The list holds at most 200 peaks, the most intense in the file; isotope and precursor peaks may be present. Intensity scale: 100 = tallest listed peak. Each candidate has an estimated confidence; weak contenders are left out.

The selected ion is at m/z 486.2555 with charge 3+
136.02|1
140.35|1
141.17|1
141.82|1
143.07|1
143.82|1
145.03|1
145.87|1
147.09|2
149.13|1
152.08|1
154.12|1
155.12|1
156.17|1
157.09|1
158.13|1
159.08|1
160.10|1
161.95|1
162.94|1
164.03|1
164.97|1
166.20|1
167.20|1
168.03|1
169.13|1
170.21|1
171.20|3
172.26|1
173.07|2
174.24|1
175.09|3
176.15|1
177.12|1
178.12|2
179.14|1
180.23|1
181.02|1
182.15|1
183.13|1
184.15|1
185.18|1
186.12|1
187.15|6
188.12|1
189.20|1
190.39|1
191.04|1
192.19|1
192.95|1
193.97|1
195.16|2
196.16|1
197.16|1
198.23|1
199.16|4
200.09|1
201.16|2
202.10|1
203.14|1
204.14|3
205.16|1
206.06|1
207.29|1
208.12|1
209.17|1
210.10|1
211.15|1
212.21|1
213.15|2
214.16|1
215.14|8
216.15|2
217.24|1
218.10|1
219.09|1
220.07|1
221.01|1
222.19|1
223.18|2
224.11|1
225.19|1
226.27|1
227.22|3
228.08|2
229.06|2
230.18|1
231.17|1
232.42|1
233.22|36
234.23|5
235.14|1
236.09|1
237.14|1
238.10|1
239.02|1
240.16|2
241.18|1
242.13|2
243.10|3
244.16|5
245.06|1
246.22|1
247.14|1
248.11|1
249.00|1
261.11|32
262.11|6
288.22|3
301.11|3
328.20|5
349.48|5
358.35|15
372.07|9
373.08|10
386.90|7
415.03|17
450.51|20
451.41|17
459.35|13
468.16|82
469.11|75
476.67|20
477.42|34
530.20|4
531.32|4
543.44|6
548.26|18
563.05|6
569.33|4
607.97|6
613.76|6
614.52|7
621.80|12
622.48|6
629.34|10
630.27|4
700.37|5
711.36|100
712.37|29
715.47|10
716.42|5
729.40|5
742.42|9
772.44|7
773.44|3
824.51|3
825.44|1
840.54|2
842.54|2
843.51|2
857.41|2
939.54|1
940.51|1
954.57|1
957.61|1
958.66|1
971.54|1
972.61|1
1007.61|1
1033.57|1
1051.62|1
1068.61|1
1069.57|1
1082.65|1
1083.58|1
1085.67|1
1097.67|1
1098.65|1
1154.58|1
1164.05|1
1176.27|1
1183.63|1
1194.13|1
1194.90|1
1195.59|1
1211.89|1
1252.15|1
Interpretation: (fo)-DVEKELPDKVEK, moderate, 65% / something unlisted, very weak, 35%
Peak annotations:
147.09 y1
715.47 y6
415.03 y7++
543.44 y9++
607.97 y10++
243.10 b2
629.34 b5
742.42 b6
477.42 b8++
215.14 a2
358.35 y6++ or y3-NH3
372.07 b3 or b6++
630.27 b5 13C
716.42 y6 13C

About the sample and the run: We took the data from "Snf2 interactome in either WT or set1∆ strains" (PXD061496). The sample derives from Saccharomyces cerevisiae. Proteins were cut into peptides with trypsin. MS instrument: Orbitrap Fusion. Low-resolution MS/MS; allow 0.5 m/z on fragment masses.